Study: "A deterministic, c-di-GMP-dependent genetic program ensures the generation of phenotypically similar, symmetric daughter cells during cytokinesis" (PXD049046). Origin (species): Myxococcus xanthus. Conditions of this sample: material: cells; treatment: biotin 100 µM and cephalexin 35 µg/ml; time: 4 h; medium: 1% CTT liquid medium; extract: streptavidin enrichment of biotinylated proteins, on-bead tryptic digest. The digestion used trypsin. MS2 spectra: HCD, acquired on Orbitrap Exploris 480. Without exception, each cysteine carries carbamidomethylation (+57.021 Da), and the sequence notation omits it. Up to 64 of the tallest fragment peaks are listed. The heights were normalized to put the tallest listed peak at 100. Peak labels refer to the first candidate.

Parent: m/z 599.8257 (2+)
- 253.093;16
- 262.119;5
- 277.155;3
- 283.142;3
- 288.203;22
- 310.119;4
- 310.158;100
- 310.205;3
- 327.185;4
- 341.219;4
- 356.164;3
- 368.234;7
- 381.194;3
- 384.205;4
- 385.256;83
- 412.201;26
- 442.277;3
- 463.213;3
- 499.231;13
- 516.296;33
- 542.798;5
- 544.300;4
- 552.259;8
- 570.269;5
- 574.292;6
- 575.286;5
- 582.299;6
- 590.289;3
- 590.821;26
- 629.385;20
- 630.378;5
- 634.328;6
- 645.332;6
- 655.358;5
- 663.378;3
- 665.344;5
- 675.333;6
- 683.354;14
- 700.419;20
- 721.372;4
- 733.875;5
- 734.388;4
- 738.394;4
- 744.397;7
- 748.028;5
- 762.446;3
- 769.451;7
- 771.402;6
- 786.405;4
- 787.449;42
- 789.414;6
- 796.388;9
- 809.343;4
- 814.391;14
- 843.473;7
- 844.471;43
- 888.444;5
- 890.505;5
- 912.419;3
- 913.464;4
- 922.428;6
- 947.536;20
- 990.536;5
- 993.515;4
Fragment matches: 288.20 [y2+], 327.19 [a1+], 384.21 [a2+], 385.26 [y3+], 412.20 [b2+], 499.23 [b3+], 516.30 [y4+], 552.26 [b4-H2O+], 570.27 [b4+], 590.82 [precursor-H2O++], 629.39 [y5+], 655.36 [a5+], 665.34 [b5-H2O+], 683.35 [b5+], 700.42 [y6+], 786.41 [a6+], 787.45 [y7+], 796.39 [b6-H2O+], 814.39 [b6+], 844.47 [y8+]
Candidate peptides:
  K[Biotin]GSALMPLR 90%
PTMs: biotinylation on K1 | Error: +0.5 ppm | Explained intensity: 55% | Bond coverage: 7 of 8 | Neutral mass: 1197.637 Da | Residues whose order the peaks leave open: L8-R9